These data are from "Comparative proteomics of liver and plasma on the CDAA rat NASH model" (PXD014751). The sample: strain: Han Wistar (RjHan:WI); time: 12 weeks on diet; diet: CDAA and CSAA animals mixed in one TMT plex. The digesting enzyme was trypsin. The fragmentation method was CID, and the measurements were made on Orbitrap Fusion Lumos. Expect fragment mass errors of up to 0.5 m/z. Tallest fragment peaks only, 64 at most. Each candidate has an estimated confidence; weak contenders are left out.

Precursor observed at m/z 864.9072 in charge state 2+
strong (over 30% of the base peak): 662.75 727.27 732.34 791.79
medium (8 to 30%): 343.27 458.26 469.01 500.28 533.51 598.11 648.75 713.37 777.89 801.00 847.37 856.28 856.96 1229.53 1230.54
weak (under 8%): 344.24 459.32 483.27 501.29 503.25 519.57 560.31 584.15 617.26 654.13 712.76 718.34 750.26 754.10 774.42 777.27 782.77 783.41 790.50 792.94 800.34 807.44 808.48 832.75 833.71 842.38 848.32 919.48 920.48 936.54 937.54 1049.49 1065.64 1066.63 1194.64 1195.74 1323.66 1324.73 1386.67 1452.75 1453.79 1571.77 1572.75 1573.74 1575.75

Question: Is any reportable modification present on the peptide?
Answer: Yes, it is modified: a TMT 6/10/11-plex tag on the N-terminus.

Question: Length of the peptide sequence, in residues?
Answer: 12 residues in total.

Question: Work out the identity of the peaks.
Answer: {"469.01": "b6^2", "483.27": "b2-NH3", "500.28": "b2", "501.29": "b2+i", "533.51": "b7^2", "598.11": "b8^2", "662.75": "b9^2", "727.27": "b10^2", "790.50": "b5-NH3", "791.79": "b11^2", "807.44": "b5", "919.48": "b6-NH3", "936.54": "b6", "1065.64": "b7", "1194.64": "b8", "1229.53": "y10", "1323.66": "b9", "1452.75": "b10"}

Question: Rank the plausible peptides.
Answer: [TMT6plex]-NRPPLEEEEEEE, near certain

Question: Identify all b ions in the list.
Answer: b2, b5, b6, b7, b8, b9, b10 and b11.

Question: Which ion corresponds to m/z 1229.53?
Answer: The peak at m/z 1229.53 is assigned to y10, which represents the last 10 residues (PPLEEEEEEE), charge 1+.

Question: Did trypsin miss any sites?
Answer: None were missed.